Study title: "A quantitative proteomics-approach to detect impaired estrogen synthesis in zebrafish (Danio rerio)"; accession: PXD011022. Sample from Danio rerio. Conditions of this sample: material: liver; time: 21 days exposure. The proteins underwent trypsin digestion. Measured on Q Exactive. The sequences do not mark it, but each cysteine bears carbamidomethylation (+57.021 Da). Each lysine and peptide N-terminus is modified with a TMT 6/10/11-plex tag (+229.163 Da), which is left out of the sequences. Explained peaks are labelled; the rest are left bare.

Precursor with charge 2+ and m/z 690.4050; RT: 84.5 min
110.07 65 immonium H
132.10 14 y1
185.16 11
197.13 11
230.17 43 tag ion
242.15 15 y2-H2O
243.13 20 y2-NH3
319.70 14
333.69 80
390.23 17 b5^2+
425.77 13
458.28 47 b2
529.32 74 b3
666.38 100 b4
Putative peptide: LDAHLVLEQL
Confidence in the match: 99%
Also possible: none close
PTMs: only the fixed ones | Chemical formula: C60[13C]4H107N14[15N]O18 | Calculated mass: 1378.8023 Da | Explained intensity: 75% | Bonds covered: 5 of 9 | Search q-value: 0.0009 | Source protein: Myosin-11a isoform X1 (myh11a, A0A8M9QFE6) | Location: 697-706 | Organism: Danio rerio